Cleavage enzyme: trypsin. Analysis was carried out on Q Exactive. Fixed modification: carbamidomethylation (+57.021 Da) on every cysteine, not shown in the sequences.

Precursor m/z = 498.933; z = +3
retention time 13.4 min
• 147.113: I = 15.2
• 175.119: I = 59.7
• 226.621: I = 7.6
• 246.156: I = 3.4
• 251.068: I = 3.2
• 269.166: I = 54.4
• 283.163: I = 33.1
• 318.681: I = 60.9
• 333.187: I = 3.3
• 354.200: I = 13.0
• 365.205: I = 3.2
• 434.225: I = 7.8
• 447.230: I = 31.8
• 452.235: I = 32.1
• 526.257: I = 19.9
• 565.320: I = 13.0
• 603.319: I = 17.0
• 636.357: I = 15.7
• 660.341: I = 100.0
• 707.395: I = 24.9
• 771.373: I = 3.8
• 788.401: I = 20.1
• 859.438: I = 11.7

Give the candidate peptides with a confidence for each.
RAHSIAAQGGVNSAR 99%

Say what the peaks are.
175.119 → y1
226.621 → b4^2+
246.156 → y2
283.163 → b5^2+
318.681 → b6^2+
333.187 → y3
354.200 → b7^2+
365.205 → b3
434.225 → b4-H2O
447.230 → y4
452.235 → b4
565.320 → b5
603.319 → y6
636.357 → b6
660.341 → y7
707.395 → b7
771.373 → y8-NH3
788.401 → y8
859.438 → y9